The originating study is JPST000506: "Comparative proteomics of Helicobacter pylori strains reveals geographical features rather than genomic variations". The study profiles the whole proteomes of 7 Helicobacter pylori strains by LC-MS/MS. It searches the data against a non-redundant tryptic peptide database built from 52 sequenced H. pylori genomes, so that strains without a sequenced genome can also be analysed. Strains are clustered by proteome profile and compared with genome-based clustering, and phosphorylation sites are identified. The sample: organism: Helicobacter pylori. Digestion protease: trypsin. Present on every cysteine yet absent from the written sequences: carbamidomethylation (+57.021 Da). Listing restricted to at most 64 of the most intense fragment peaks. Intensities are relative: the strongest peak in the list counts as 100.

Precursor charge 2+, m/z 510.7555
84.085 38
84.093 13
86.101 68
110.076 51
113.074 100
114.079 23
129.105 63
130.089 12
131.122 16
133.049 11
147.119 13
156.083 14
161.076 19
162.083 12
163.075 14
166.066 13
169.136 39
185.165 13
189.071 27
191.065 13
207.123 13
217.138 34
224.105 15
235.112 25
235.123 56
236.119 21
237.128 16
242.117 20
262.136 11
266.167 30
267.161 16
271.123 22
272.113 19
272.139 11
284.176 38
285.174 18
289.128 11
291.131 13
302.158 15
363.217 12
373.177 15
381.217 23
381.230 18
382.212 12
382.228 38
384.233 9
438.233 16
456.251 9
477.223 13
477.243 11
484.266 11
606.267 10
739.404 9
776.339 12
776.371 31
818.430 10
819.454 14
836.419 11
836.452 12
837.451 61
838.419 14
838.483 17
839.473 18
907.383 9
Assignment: IMGLESQDK
Confidence: 75%
Other possibilities: something else [25%]
Ion assignments: 217.138 -> a(2), 776.371 -> y(7), 373.177 -> y(3)-NH3, 302.158 -> b(3), 477.223 -> y(4), 130.089 -> y(1)-NH3, 262.136 -> y(2), 606.267 -> y(5)